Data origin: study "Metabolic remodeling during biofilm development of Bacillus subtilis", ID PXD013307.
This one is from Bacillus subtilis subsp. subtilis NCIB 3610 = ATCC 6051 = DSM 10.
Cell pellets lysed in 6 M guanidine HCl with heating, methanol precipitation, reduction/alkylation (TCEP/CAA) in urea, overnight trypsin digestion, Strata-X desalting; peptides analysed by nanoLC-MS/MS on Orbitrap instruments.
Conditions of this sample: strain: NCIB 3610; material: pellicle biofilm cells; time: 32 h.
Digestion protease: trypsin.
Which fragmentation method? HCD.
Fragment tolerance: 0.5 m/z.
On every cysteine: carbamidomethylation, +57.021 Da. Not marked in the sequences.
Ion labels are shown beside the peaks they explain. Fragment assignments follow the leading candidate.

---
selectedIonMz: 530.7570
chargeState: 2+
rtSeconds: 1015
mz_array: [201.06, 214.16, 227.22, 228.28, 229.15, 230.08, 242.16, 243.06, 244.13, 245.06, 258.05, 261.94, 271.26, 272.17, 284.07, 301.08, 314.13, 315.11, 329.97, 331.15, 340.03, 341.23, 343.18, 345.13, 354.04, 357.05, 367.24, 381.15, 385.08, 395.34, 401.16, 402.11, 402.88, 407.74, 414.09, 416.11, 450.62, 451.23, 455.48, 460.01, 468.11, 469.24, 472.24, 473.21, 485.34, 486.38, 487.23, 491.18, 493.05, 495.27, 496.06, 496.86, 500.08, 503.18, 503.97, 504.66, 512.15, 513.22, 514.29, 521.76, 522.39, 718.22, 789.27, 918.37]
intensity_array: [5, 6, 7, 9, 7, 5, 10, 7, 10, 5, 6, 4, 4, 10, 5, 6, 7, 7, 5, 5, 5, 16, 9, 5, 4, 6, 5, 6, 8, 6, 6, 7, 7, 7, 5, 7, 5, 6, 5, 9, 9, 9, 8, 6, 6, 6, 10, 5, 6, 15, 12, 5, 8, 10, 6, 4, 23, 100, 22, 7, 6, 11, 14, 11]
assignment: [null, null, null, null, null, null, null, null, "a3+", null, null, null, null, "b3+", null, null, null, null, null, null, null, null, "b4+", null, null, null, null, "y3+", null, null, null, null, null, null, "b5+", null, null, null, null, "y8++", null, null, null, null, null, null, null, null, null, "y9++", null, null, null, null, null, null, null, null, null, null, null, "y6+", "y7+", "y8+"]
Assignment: AAEAAEHSFK
Confidence: 99%
Alternatives: none
Elemental formula: C46H69N13O16 | Share of listed intensity explained: 17% | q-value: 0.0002 | Protein: Tyrosine--tRNA ligase 2 (tyrS2, P25151) | Position in protein: 321-330 | Observed mass: 1059.499 Da